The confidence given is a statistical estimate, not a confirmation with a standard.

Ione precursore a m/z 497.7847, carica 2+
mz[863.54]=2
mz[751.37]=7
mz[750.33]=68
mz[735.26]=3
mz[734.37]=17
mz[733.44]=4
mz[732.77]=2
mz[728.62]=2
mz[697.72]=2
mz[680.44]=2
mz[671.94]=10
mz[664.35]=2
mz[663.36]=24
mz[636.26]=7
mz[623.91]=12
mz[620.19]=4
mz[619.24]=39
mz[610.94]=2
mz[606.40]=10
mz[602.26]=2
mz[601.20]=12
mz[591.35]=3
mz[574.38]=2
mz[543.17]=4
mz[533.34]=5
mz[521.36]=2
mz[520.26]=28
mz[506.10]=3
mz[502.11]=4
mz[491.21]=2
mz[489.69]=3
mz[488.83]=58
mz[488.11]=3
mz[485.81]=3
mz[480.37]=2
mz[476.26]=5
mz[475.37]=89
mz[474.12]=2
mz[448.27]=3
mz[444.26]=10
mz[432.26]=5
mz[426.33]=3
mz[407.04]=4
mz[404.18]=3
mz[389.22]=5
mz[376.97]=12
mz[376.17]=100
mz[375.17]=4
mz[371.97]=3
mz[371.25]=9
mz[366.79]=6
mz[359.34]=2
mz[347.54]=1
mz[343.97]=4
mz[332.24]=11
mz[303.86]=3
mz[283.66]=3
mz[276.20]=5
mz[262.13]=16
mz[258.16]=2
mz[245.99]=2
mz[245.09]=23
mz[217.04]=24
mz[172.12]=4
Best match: MLSGMVK[+229.1629]
Reliability: 99%
Mods: a TMT 6/10/11-plex tag on K7
Monoisotopic mass: 993.5554 Da
Precursor mass error: -0.6 ppm
Bond coverage: 6 of 6
Source protein: Lysine--tRNA ligase (Kars1, Q99MN1)
Protein positions: 355-361
Organism: Mus musculus
Order not fixed by the main ion series: none
Fragment matches:
mz[863.54]=2 = none
mz[751.37]=7 = y5 M+1
mz[750.33]=68 = y5
mz[735.26]=3 = none
mz[734.37]=17 = none
mz[733.44]=4 = y5-NH3
mz[732.77]=2 = none
mz[728.62]=2 = none
mz[697.72]=2 = none
mz[680.44]=2 = none
mz[671.94]=10 = none
mz[664.35]=2 = y4 M+1
mz[663.36]=24 = y4
mz[636.26]=7 = none
mz[623.91]=12 = none
mz[620.19]=4 = b6 M+1
mz[619.24]=39 = b6
mz[610.94]=2 = none
mz[606.40]=10 = y3
mz[602.26]=2 = none
mz[601.20]=12 = b6-H2O
mz[591.35]=3 = none
mz[574.38]=2 = none
mz[543.17]=4 = none
mz[533.34]=5 = none
mz[521.36]=2 = b5 M+1
mz[520.26]=28 = b5
mz[506.10]=3 = none
mz[502.11]=4 = b5-H2O
mz[491.21]=2 = none
mz[489.69]=3 = none
mz[488.83]=58 = prec-H2O²⁺
mz[488.11]=3 = none
mz[485.81]=3 = none
mz[480.37]=2 = none
mz[476.26]=5 = y2 M+1
mz[475.37]=89 = y2
mz[474.12]=2 = none
mz[448.27]=3 = none
mz[444.26]=10 = none
mz[432.26]=5 = y6²⁺
mz[426.33]=3 = none
mz[407.04]=4 = none
mz[404.18]=3 = none
mz[389.22]=5 = b4
mz[376.97]=12 = none
mz[376.17]=100 = y1
mz[375.17]=4 = none
mz[371.97]=3 = none
mz[371.25]=9 = b4-H2O
mz[366.79]=6 = none
mz[359.34]=2 = none
mz[347.54]=1 = none
mz[343.97]=4 = none
mz[332.24]=11 = b3
mz[303.86]=3 = none
mz[283.66]=3 = none
mz[276.20]=5 = none
mz[262.13]=16 = none
mz[258.16]=2 = none
mz[245.99]=2 = none
mz[245.09]=23 = b2
mz[217.04]=24 = a2
mz[172.12]=4 = none

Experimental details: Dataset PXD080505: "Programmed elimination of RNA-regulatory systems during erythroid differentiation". Organisms in this study: Homo sapiens and Mus musculus. Sorted reticulocytes lysed in urea, reduced/alkylated, chloroform-methanol precipitated, Trypsin/LysC digested, TMT labeled, pooled, basic pH reversed-phase fractionated (12 fractions), nanoLC on Accucore C18, Orbitrap Lumos/Ascend with FAIMS in SPS-MS3 mode. Sample details: material: sorted blood reticulocytes; method: TMT multiplexed, SPS-MS3 with FAIMS; fraction: BPRP fraction 08. Peptides were produced with trypsin as the protease. The experiment used CID for fragmentation. MS2 resolution: low (0.5 m/z tolerance).